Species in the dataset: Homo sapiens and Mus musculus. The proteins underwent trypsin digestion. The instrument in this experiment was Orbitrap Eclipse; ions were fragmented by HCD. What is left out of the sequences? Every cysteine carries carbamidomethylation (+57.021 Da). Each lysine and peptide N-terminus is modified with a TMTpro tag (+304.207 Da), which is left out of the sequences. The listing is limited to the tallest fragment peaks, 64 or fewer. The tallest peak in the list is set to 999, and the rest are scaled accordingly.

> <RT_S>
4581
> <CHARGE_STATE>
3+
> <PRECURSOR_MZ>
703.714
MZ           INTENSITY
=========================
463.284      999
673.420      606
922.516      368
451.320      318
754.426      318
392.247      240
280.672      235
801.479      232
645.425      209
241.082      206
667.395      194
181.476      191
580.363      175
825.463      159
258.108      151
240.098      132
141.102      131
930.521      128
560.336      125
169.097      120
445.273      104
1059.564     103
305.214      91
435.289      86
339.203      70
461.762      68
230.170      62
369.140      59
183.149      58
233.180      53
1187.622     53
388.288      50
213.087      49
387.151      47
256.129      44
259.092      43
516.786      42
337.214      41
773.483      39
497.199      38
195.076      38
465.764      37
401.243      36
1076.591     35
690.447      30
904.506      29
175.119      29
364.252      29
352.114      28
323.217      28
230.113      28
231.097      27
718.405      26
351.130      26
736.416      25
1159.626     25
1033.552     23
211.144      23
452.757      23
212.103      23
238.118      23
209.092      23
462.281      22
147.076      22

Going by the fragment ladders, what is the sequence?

Since the precursor at m/z 703.714 has charge 3+, its neutral mass is 2108.120 Da.

y series, read from the C-terminus, starting from water plus a proton (19.018):
y1 451.320: +432.302 = K(+304.21)
y2 580.363: +129.043 = E
y3 667.395: +87.032 = S
y4 754.426: +87.031 = S
y5 825.463: +71.037 = A
y6 922.516: +97.053 = P
From: last y ion; to: whole peptide (MH+); difference: 1186.61 = an unread stretch

b series from the N-terminal end, starting value H+ (1.007):
b1 392.247: +391.240 = S with the terminal +304.21
b2 463.284: +71.037 = A
b3 560.336: +97.052 = P
b4 673.420: +113.084 = L/I
b5 801.479: +128.059 = Q
b6 930.521: +129.042 = E
b7 1059.564: +129.043 = E
b8 1187.622: +128.058 = Q

Matched to SAPIQEEQPASSEK, 2108.125 Da calc. Telling L from I takes more than these masses.

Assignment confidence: almost certain
Peaks accounted for: 141.10 = AP-CO internal, 169.10 = AP internal, 183.15 = PI-CO internal, 211.14 = PI internal, 230.11 = QE-CO internal, 231.10 = EE-CO internal, 238.12 = PAS-H2O internal, 240.10 = QE-H2O internal, 241.08 = EE-H2O internal, 256.13 = PAS internal, 258.11 = QE internal, 259.09 = EE internal, 305.21 = whole tag, 339.20 = PIQ internal, 364.25 = a1, 369.14 = QEE-H2O internal, 387.15 = QEE internal, 392.25 = b1, 435.29 = a2, 445.27 = b2-H2O, 451.32 = y1, 452.76 = y6-H2O^2, 461.76 = y6^2, 463.28 = b2, 516.79 = y7-H2O^2, 560.34 = b3, 580.36 = y2, 645.43 = a4, 667.40 = y3, 673.42 = b4, 736.42 = y4-H2O, 754.43 = y4, 773.48 = a5, 801.48 = b5, 825.46 = y5, 904.51 = y6-H2O, 922.52 = y6, 930.52 = b6, 1033.55 = y7-NH3, 1059.56 = b7, 1159.63 = a8, 1187.62 = b8